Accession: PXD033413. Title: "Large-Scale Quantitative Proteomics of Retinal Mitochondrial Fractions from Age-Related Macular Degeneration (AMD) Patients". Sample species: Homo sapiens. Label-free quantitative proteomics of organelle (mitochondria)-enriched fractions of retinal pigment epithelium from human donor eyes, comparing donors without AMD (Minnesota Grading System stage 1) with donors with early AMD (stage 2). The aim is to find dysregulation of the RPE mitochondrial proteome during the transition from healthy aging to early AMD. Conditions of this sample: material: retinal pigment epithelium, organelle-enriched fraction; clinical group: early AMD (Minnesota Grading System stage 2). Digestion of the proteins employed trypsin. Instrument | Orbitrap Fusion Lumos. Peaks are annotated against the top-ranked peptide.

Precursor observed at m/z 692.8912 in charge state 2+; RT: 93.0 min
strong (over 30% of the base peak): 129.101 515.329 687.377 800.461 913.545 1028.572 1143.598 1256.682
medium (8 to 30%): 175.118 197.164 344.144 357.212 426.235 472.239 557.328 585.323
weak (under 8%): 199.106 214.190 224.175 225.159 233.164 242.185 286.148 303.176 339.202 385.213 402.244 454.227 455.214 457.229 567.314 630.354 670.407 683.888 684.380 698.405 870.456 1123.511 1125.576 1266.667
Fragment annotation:
  175.118 y1 +R
  303.176 y2 +Q
  402.244 y3 +V
  515.329 y4 +L
  630.354 y5 +D
  687.377 y6 +G
  800.461 y7 +I
  913.545 y8 +L
  1028.572 y9 +D
  1143.598 y10 +D
  1256.682 y11 +I
  242.185 b2 +KI
  357.212 b3 +D
  472.239 b4 +D
  585.323 b5 +L
  698.405 b6 +I
  870.456 b8 +GD
  286.148 y2-NH3
  224.175 b2-H2O
  225.159 b2-NH3
  339.202 b3-H2O
  454.227 b4-H2O
  455.214 b4-NH3
  567.314 b5-H2O
  214.190 a2
  557.328 a5
  670.407 a6
  683.888 precursor-H2O(2+)
  684.380 precursor-NH3(2+)
  344.144 int IDD
  457.229 int IDDL
Putative peptide: KIDDLIGDLVQR
Reliability: 0.99
Calculated monoisotopic mass: 1383.7722 Da; Precursor error: -3.1 ppm; Explained intensity: 82%; Bond coverage: 11 of 11; Source protein: Bis(5'-adenosyl)-triphosphatase ENPP4 (ENPP4, Q9Y6X5); Organism: Homo sapiens; Residues the ladder does not order: none